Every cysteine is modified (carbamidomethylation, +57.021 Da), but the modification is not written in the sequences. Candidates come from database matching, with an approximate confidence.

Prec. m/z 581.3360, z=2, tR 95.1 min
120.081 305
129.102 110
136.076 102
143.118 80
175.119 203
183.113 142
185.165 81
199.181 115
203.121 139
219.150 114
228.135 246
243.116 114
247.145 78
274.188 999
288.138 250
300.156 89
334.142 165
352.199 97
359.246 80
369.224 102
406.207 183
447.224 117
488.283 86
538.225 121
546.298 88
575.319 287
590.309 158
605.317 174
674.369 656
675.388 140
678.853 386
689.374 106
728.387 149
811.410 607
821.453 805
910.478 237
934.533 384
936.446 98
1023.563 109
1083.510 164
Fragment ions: 175.119 [y1 +R] | 359.246 [y3 +LA] | 575.319 [y5 +TD] | 821.453 [y7 +FV] | 934.533 [y8 +L] | 228.135 [b3 +GAV] | 488.283 [b5 +LF] | 300.156 [int. DLA] | 120.081 [imm. F]
Best match: GAVLFVTDLAR
Posterior probability: 99%
Mods: none
Formula: C53H88N14O15
Mass error: +1.8 ppm
Intensity explained: 29%
Backbone bonds with an ion: 6 of 10
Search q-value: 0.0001
From protein: Hypoxanthine-guanine phosphoribosyltransferase (hpt, P9WHQ9)
Location: 67-77
Species: Mycobacterium tuberculosis
Precursor neutral mass: 1160.657 Da
Residues whose order the peaks leave open: G1-V3, T7-D8, L9-A10
Likely interfering peptide: VGMVFGELVHGEVDVR [z=3] - 274.188 [y2] | 288.138 [b3] | 811.410 [y7] | 910.478 [y8] | 1023.563 [y9]

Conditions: Biological source: Mycobacterium tuberculosis H37Rv. Digestion of the proteins employed trypsin. MS/MS acquired on Orbitrap Eclipse.